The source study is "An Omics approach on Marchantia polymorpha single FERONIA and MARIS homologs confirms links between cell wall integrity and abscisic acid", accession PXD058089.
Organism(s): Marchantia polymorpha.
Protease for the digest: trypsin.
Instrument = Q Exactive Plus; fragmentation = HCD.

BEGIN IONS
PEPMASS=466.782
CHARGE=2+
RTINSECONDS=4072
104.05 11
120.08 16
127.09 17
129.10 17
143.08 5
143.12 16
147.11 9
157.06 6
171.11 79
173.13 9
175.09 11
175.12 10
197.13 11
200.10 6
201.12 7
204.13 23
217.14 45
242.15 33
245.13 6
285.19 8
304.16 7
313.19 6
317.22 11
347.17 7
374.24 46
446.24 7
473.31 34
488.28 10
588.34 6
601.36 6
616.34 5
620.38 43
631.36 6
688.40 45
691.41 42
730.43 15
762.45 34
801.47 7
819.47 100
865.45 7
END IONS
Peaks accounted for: imm(F) (120.08), y1-H2O (129.10), internal AA (143.08), a2 (143.12), y1 (147.11), b2 (171.11), internal GAA (200.10), y2 (204.13), b3 (242.15), a4 (285.19), internal FVG (304.16), b4 (313.19), y3 (317.22), internal GAAF (347.17), y4 (374.24), y5 (473.31), b7 (616.34), y6 (620.38), y7 (691.41), y8 (762.45), y9 (819.47)
Ranked matches:
  LGAAFVGLGK, probability 0.99
Chemical formula: C44H73N11O11
Share of listed intensity explained: 70%
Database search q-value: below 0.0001
Protein: STI1 domain-containing protein (AXG93_2953s1090, A0A176WLB3)
Location: 216-225
Neutral mass: 931.549 Da